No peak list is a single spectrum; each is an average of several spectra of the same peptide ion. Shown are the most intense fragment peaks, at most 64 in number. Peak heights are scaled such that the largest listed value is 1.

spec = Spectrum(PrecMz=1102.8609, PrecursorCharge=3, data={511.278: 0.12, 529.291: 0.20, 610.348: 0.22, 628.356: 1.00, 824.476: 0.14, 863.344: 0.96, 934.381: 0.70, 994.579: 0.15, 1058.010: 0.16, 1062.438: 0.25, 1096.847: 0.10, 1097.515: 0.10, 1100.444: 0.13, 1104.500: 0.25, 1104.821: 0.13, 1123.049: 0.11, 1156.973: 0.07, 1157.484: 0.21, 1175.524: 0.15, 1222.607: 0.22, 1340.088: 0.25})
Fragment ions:
m/z 863.34: y8
m/z 934.38: y9
m/z 1062.44: y10
m/z 1175.52: y11
m/z 1100.44: y21²⁺
m/z 1156.97: y22²⁺
m/z 1340.09: y26²⁺
m/z 529.29: b6
m/z 628.36: b7
m/z 824.48: b9
m/z 994.58: b11
m/z 511.28: b6-H2O
m/z 610.35: b7-H2O
m/z 1096.85: p-H2O³⁺
Putative peptide: VTTVGAVPVGILGEDDGTSESFLQAPSC[Carbamidomethyl]DAEGK
Posterior probability: 0.90
Next best: nothing close
Modifications: carbamidomethylation on C28
Chemical formula: C140H224N36O54S
Monoisotopic mass: 3305.5609 Da
Explained intensity: 79%
Bonds covered: 9 of 32

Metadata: organism=Zea mays. Fragmentation mode: CID.